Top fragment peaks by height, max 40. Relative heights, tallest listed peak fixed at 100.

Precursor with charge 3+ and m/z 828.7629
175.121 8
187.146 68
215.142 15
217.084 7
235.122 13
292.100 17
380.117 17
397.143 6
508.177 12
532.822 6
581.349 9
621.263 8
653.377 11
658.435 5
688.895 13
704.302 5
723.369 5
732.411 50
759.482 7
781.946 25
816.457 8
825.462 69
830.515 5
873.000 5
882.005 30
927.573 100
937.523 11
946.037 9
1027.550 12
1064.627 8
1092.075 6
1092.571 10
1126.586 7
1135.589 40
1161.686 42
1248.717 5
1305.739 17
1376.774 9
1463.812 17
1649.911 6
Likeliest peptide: TISEM[Dioxidation]QLSVSAGSPHPATGTIIVR
Confidence: highly likely
PTMs: dioxidation on M5
Formula: C105H178N30O37S
Calculated mass: 2483.2690 Da
Error: -0.9 ppm
Intensity explained: 97%
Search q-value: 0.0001
Stretches of unproven order: T1-I2, G19-V23
Fragment annotation: y1 +R at 175.121; y6 at 658.435; y7 +T at 759.482; y8 +A at 830.515; y9 +P at 927.573; y10 +H at 1064.627; y10++ at 532.822; y11 +P at 1161.686; y11++ at 581.349; y12 +S at 1248.717; y13 +G at 1305.739; y13++ at 653.377; y14 +A at 1376.774; y14++ at 688.895; y15 +S at 1463.812; y15++ at 732.411; y16++ +V at 781.946; y17 +S at 1649.911; y17++ at 825.462; y18++ +L at 882.005; y19++ +Q at 946.037; y20++ +M[Dioxidation] at 1027.550; y21++ +E at 1092.075; y22++ +S at 1135.589; b2 +TI at 215.142; y17-H2O++ at 816.457; y18-H2O++ at 873.000; y19-NH3++ at 937.523; y22-H2O++ at 1126.586; b6-H2O at 704.302; a2 at 187.146; internal SE at 217.084; internal PH at 235.122; internal M[Dioxidation]Q at 292.100; internal SEM[Dioxidation] at 380.117; internal SEM[Dioxidation]Q at 508.177; y21++ 13C at 1092.571

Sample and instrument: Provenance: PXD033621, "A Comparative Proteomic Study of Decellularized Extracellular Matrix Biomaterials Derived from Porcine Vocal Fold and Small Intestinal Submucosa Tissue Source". The sample material stems from Sus scrofa. Conditions of this sample: material: small intestinal submucosa; treatment: decellularized (commercial). Proteins were subjected to digestion with trypsin. Mass spectrometer used: Orbitrap Fusion.